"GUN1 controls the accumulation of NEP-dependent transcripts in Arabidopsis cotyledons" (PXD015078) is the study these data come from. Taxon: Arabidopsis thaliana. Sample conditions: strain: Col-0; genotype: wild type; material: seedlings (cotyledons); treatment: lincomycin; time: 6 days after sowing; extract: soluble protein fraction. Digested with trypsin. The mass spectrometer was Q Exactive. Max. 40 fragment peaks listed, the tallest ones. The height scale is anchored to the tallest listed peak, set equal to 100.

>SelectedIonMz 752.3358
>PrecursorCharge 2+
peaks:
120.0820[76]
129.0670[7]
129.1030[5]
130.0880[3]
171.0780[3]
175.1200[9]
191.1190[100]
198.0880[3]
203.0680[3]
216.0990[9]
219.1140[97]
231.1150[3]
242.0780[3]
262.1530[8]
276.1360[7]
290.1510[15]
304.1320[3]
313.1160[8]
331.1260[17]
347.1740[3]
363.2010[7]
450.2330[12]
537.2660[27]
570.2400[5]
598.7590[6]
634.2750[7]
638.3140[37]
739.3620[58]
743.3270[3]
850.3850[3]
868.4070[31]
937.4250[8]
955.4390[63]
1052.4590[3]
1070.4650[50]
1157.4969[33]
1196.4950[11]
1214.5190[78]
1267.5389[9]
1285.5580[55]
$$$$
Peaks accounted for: y1 (175.1200), y2 (262.1530), y3 (363.2010), y4 (450.2330), y5 (537.2660), y6 (638.3140), y7 (739.3620), y8 (868.4070), y9 (955.4390), y10 (1070.4650), y11 (1157.4969), y12 (1214.5190), y13 (1285.5580), b2 (219.1140), b3 (290.1510), b4 (347.1740), y9-H2O (937.4250), y10-H2O (1052.4590), y12-H2O²⁺ (598.7590), y13-H2O (1267.5389), y13-H2O²⁺ (634.2750), a2 (191.1190), parent-H2O²⁺ (743.3270), int(AG) (129.0670), int(AGS-H2O) (198.0880), int(SD) (203.0680), int(AGS) (216.0990), int(FAG) (276.1360), int(AGSD) (331.1260), immonium F (120.0820)
Interpretation: AFAGSDSETTSSTSR
Chance of being right: 99%
Mods: none | Chemical formula: C59H94N18O28 | Theoretical neutral mass: 1502.6485 Da | Error: +5.7 ppm | Share of listed intensity explained: 95% | Backbone bonds with an ion: 13 of 14 | Observed mass: 1502.657 Da | Cleavage: one end was not made by the enzyme | Order not fixed by the main ion series: A1-F2